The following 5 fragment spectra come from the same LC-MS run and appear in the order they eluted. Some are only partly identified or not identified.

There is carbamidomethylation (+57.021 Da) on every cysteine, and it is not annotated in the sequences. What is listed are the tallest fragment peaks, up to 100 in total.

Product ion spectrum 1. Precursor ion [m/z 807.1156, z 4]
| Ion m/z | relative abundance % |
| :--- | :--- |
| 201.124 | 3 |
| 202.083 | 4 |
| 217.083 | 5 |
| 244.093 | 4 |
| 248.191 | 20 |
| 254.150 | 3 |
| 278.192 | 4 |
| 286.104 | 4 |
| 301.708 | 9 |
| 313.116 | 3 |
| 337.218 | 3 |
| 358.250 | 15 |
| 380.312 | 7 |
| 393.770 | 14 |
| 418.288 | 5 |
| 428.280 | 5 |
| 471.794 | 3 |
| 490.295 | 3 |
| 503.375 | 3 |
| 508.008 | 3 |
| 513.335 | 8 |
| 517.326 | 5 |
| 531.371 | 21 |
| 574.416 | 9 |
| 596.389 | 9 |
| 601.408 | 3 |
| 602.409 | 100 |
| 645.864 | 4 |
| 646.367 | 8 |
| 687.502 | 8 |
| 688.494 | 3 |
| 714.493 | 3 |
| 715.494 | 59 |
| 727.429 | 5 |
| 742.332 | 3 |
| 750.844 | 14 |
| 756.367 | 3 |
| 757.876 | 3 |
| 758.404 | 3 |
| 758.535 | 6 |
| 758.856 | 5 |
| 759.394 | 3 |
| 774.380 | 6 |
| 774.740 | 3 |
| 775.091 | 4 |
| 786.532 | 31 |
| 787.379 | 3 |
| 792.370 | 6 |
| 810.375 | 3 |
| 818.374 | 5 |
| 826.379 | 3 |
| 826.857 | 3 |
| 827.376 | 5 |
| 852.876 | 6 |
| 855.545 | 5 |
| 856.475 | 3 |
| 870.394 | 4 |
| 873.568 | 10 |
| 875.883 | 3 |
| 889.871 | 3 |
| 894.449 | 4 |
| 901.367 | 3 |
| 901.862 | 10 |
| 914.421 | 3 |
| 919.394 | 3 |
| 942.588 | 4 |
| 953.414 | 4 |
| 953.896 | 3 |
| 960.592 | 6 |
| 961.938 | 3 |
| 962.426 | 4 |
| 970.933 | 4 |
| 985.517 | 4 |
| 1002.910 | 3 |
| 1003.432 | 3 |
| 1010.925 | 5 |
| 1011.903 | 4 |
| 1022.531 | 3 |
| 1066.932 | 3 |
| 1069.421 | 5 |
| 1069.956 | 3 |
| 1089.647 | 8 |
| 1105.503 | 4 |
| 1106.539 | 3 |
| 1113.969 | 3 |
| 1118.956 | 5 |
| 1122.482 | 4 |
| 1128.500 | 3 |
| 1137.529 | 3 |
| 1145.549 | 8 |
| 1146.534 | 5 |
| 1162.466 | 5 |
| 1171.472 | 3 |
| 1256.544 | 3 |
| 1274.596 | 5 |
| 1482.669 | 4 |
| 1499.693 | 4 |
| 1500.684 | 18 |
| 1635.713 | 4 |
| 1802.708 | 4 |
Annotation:
248.191 y2 +PK[+4.0251]
380.312 y3 +K[+4.0251]
596.389 y5 +SE
727.429 y6 +M
856.475 y7 +E
985.517 y8 +E
1145.549 y9 +C
1274.596 y10 +E
1500.684 y12 +PE
750.844 y12 2+
418.288 b4
531.371 b5 +L
602.409 b6 +A
301.708 b6 2+
715.494 b7 +L
358.250 b7 2+
786.532 b8 +A
393.770 b8 2+
873.568 b9 +S
960.592 b10 +S
1089.647 b11 +E
645.864 b13 2+ +NS
1482.669 y12-H2O
742.332 y12-NH3 2+
792.370 y13-H3PO4 2+
919.394 y15-H3PO4 2+
1171.472 y20-H3PO4 2+
855.545 b9-H2O
428.280 b9-H2O 2+
942.588 b10-H2O
471.794 b10-H2O 2+
503.375 a5
574.416 a6
687.502 a7
758.535 a8
202.083 int. NS
217.083 int. SE
244.093 int. EN
Candidate: R[+6.0201]LAALALASSENSS[+79.9663]ST[+79.9663]PEECEEMSEK[+4.0251]PK[+4.0251] (0.45); R[+6.0201]LAALALASSENSSS[+79.9663]T[+79.9663]PEECEEMSEK[+4.0251]PK[+4.0251] (0.35); R[+6.0201]LAALALASSENS[+79.9663]SST[+79.9663]PEECEEMSEK[+4.0251]PK[+4.0251] (0.05); R[+6.0201]LAALALASSENSS[+79.9663]S[+79.9663]TPEECEEMSEK[+4.0251]PK[+4.0251] (0.05)
Same sequence; the site is what is uncertain.

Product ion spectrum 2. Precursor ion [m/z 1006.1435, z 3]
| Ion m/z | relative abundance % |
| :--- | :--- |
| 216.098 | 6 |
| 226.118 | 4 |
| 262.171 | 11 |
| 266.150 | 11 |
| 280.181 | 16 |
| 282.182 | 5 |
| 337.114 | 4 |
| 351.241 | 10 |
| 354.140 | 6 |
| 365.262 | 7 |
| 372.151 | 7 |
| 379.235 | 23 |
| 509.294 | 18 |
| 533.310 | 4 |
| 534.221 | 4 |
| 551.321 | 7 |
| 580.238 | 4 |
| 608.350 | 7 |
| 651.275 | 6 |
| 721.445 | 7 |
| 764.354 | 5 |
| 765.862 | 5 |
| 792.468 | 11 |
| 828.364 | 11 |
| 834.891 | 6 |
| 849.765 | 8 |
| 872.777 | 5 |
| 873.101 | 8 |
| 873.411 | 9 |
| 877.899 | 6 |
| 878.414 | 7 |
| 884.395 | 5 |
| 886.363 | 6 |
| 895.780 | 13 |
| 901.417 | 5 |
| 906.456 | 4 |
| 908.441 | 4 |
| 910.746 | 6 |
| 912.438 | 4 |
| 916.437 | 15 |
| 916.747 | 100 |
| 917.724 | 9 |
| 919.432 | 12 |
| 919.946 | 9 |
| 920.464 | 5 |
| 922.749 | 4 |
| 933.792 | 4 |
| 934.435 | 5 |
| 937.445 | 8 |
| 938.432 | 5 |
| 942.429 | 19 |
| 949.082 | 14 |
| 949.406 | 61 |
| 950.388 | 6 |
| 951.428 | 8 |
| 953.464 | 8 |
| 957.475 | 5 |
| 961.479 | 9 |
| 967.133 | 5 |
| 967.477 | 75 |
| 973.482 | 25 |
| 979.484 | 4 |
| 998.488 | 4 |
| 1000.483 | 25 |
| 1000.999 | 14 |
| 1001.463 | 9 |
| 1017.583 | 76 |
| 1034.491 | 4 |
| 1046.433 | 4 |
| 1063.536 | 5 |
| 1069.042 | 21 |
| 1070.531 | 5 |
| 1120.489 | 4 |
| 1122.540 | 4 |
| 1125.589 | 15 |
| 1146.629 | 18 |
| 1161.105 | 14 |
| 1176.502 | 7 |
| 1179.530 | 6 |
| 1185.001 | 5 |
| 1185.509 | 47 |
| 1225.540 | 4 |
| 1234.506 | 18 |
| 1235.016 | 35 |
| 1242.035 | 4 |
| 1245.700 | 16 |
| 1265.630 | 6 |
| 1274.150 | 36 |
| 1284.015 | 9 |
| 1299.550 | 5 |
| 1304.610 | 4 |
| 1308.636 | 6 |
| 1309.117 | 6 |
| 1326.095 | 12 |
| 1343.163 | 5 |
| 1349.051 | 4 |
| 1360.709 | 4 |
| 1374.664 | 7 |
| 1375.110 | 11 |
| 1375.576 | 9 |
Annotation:
365.262 y3 +AIR[+6.0201]
608.350 y5 +NE
792.468 y7 +AL
1017.583 y9 +PQ
509.294 y9 2+
1146.629 y10 +E
1245.700 y11 +V
1360.709 y12 +D
1069.042 y18 2+
1125.589 y19 2+ +L
1161.105 y20 2+ +A
1274.150 y22 2+ +PE
216.098 b3 +TGG
1179.530 b11
886.363 b16 2+
1265.630 y22-NH3 2+
372.151 b5-H3PO4
951.428 b18-H3PO4 2+
973.482 parent-H3PO4 3+
1000.483 parent-NH3 3+
Candidate: TGGSS[+79.9663]PEALHR[+6.0201]PYGCDVEPQALNEAIR[+6.0201] (0.70); TGGS[+79.9663]SPEALHR[+6.0201]PYGCDVEPQALNEAIR[+6.0201] (0.15); T[+79.9663]GGSSPEALHR[+6.0201]PYGCDVEPQALNEAIR[+6.0201] (0.10)
Same sequence; the site is what is uncertain.

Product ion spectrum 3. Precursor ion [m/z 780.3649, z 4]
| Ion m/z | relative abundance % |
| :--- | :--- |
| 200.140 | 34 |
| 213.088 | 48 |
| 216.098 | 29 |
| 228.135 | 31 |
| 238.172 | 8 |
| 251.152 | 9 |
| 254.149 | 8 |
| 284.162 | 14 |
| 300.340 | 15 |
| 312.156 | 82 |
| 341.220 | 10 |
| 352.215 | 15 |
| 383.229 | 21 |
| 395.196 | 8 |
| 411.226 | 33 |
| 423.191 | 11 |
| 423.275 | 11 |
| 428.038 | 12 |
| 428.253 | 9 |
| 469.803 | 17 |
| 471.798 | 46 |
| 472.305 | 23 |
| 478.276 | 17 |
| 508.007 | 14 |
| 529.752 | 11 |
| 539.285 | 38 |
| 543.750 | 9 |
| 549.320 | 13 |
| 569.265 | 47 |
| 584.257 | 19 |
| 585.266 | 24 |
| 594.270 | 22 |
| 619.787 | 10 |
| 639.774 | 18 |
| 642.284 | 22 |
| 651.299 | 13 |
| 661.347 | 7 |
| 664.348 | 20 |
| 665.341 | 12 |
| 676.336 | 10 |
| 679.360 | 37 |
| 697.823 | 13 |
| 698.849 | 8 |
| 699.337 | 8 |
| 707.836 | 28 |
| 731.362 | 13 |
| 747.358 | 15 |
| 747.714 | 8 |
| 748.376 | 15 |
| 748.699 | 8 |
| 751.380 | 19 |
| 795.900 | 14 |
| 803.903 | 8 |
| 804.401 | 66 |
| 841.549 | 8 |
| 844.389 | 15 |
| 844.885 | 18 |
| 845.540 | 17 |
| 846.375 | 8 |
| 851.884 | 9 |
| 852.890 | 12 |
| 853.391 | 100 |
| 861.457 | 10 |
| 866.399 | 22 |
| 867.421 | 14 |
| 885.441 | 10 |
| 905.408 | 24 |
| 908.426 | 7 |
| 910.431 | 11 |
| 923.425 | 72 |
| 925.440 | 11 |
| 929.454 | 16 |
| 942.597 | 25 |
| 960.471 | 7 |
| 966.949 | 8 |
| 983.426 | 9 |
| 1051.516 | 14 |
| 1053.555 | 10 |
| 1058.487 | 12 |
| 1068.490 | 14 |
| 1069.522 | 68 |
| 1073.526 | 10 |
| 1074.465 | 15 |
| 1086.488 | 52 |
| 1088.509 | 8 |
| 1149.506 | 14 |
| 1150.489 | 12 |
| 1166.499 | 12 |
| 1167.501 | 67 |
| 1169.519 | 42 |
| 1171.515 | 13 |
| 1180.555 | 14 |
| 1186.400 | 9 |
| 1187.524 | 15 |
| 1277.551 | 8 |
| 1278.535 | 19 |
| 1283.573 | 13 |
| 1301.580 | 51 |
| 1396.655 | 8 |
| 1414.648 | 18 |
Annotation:
238.172 y2 +SK[+4.0251]
352.215 y3 +N
679.360 y6 +PTE
983.426 y8 +HS[+79.9663]
1167.501 y10 +PS
584.257 y10 2+
697.823 y12 2+ +VQ
747.358 y13 2+ +V
853.391 y15 2+ +PD
569.265 y15 3+
966.949 y17 2+ +NL
228.135 b2 +NL
341.220 b3 +L
478.276 b4 +H
549.320 b5 +A
664.348 b6 +D
751.380 b7 +S
846.375 b23 3+
661.347 y6-H2O
748.376 y7-H3PO4
885.441 y8-H3PO4
1069.522 y10-H3PO4
1149.506 y10-H2O
1150.489 y10-NH3
1277.551 y11-H2O
1278.535 y11-NH3
639.774 y11-NH3 2+
804.401 y15-H3PO4 2+
844.389 y15-H2O 2+
844.885 y15-NH3 2+
905.408 b9-NH3
1068.490 b10-NH3
1169.519 b11-NH3
585.266 b11-NH3 2+
1283.573 b12-NH3
642.284 b12-NH3 2+
1396.655 b13-NH3
200.140 a2
213.088 int. PD
216.098 int. TN
251.152 int. LH
312.156 int. PDV
411.226 int. PDVV
539.285 int. PDVVQ
Candidate: NLLHADSNGYTNLPDVVQPSHS[+79.9663]PTENSK[+4.0251] (0.98)

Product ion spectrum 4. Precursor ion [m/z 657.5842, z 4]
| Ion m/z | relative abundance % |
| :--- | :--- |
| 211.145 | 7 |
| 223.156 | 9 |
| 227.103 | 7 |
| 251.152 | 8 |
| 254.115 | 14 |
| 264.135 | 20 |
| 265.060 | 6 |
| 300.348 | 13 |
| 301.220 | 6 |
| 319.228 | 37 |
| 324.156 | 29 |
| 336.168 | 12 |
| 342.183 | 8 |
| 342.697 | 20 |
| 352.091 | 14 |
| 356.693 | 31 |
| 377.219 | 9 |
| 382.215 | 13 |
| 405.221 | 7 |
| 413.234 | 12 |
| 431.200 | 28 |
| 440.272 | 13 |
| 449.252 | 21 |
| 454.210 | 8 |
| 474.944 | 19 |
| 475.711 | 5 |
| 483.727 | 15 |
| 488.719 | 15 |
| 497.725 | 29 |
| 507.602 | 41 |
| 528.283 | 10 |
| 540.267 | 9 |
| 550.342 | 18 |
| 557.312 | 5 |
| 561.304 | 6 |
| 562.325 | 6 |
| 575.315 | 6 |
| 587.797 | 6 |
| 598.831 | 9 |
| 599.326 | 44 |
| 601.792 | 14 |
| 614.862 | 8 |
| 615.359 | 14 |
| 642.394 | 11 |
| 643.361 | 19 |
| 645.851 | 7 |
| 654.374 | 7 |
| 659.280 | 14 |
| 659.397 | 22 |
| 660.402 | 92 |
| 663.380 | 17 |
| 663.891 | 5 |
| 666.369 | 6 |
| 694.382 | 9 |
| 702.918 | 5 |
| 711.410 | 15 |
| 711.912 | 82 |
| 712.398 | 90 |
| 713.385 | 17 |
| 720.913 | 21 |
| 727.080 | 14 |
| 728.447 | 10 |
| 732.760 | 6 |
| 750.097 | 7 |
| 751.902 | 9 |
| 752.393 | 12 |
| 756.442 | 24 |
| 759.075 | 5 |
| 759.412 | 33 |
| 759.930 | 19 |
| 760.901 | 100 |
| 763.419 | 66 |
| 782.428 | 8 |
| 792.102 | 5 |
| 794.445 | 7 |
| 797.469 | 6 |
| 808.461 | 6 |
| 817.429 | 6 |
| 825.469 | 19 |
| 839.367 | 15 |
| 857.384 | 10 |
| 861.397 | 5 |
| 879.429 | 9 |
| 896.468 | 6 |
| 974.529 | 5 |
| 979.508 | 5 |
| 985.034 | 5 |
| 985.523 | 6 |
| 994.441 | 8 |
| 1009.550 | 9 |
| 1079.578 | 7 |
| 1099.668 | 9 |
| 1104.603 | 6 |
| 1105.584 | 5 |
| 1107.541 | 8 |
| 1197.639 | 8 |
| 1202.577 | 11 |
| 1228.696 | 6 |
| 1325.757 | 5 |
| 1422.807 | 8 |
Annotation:
319.228 y3 +PAK[+4.0251]
660.402 y6 +PPF
1197.639 y10
599.326 y10 2+
760.901 y13 2+ +PPE
507.602 y13 3+
985.034 y17 2+
759.412 y20 3+ +PPL
265.060 b2 +S[+79.9663]P
352.091 b3 +S
659.280 b6 +PPL
857.384 b8 +PT
994.441 b9 +H
497.725 b9 2+
301.220 y3-H2O
985.523 y8-H2O
1099.668 y10-H3PO4
550.342 y10-H3PO4 2+
1228.696 y11-H3PO4
614.862 y11-H3PO4 2+
1325.757 y12-H3PO4
663.380 y12-H3PO4 2+
1422.807 y13-H3PO4
711.912 y13-H3PO4 2+
751.902 y13-H2O 2+
752.393 y13-NH3 2+
254.115 b3-H3PO4
561.304 b6-H3PO4
839.367 b8-H2O
896.468 b9-H3PO4
488.719 b9-H2O 2+
1009.550 b10-H3PO4
211.145 int. PL
223.156 int. HI-CO
227.103 int. PE
251.152 int. HI
324.156 int. PPE
336.168 int. PTH
342.183 int. PPF
449.252 int. LPTH
643.361 int. PPLPTH
Candidate: S[+79.9663]PSPPLPTHIPPEPPR[+6.0201]T[+79.9663]PPFPAK[+4.0251] (0.80); SPS[+79.9663]PPLPTHIPPEPPR[+6.0201]T[+79.9663]PPFPAK[+4.0251] (0.20)
Same sequence; the site is what is uncertain.

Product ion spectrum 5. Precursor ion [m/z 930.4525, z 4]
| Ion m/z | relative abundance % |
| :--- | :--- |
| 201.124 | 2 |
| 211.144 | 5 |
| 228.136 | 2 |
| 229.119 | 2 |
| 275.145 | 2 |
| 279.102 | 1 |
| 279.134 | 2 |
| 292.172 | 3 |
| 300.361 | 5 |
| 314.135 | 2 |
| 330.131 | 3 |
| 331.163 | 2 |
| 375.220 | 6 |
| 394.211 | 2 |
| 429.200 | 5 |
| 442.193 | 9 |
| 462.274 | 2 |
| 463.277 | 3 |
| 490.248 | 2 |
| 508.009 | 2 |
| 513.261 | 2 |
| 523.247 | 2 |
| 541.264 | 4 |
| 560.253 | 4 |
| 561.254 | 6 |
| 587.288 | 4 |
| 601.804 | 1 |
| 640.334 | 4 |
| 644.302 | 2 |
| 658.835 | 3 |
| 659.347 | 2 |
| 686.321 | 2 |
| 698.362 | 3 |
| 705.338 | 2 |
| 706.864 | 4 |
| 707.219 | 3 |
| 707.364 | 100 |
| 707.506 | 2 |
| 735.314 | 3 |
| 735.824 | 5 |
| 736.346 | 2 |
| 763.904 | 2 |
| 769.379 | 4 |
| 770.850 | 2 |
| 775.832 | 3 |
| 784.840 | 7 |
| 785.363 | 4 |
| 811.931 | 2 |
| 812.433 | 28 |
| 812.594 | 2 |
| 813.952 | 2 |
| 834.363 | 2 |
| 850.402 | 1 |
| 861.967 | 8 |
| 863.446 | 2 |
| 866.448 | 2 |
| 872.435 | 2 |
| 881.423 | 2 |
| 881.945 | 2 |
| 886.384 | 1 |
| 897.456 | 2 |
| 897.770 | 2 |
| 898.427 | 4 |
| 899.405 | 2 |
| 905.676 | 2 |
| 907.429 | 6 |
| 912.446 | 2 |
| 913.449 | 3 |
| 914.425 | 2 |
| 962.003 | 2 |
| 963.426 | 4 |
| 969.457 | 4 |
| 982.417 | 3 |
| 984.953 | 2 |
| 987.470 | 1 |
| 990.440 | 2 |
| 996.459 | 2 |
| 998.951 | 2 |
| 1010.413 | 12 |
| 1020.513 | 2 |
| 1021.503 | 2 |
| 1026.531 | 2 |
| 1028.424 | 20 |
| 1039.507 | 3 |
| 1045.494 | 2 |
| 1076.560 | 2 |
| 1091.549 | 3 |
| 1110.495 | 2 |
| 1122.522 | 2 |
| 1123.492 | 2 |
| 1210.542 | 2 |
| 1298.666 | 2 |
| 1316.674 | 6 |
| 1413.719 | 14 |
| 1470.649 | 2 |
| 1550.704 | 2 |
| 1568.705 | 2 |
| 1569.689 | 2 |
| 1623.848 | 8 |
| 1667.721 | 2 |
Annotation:
375.220 y3 +GHR[+6.0201]
490.248 y4 +D
705.338 y6 +SQ
907.429 y8 +TT
1020.513 y9 +L
1091.549 y10 +A
1316.674 y12 +PQ
658.835 y12 2+
1413.719 y13 +P
707.364 y13 2+
763.904 y14 2+ +L
1623.848 y15 +P
812.433 y15 2+
861.967 y16 2+ +V
962.003 y18 2+ +EA
1026.531 y19 2+ +E
292.172 b2 +ER[+6.0201]
1028.424 b8
735.314 b12 2+
1568.705 b13 +V
784.840 b13 2+
1667.721 b14 +V
834.363 b14 2+
963.426 b16 2+ +EE
998.951 b17 2+ +A
601.804 y11-NH3 2+
1298.666 y12-H2O
698.362 y13-H2O 2+
275.145 b2-NH3
587.288 b5-H3PO4
1010.413 b8-H2O
686.321 b12-H3PO4 2+
775.832 b13-H2O 2+
914.425 b16-H3PO4 2+
990.440 b17-NH3 2+
201.124 int. VE-CO
211.144 int. PL
228.136 int. QV
229.119 int. VE
314.135 int. PSE
330.131 int. EEA
394.211 int. PPQA
429.200 int. VEEA
442.193 int. PSEQ
541.264 int. PSEQV
640.334 int. PSEQVV
Candidate: ER[+6.0201]PES[+79.9663]PM[+15.9949]VPSEQVVEEAVPLPPQALTTSQDGHR[+6.0201] (0.99)

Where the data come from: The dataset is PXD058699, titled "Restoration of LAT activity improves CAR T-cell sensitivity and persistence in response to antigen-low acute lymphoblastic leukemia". Species of origin: Homo sapiens. Experimental condition: strain: Jurkat (CD22BBz CAR clone) co-incubated with NALM6; material: cells; time: 15 min co-incubation; extract: phosphopeptides (TiO2 and Fe-NTA enrichment); fraction: high pH fraction 11. Digestion was done with trypsin. Which instrument and fragmentation? Q Exactive HF-X and HCD.